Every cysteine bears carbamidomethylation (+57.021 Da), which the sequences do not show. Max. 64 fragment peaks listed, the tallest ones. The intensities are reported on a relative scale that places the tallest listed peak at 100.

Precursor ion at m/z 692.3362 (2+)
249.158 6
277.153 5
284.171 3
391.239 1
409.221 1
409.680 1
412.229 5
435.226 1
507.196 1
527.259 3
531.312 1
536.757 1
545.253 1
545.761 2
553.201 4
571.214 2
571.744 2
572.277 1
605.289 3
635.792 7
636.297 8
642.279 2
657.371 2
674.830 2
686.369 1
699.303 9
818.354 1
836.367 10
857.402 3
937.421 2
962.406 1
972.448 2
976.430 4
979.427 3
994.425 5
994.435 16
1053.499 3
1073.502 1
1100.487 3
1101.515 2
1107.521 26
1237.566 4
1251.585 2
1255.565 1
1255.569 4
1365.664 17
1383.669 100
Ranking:
  QFHPDTNPGDKK, probable
Modifications: none; Chemical formula: C60H90N18O20; Mass error: -0.0 ppm; Explained intensity: 46%; Bond coverage: 3 of 11; Measured neutral mass: 1382.658 Da
Explained peaks:
parent	1383.67
b9	994.44
b11	1237.57
b9-H2O	976.43
y8-NH3	857.40
b8	937.42
y10-H2O^2	545.76

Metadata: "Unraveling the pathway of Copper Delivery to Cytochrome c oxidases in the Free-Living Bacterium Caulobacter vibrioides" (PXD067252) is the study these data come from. Sample species: Caulobacter vibrioides NA1000. The sample: strain: NA1000; material: whole cells. Digest: trypsin. Measured on timsTOF Pro.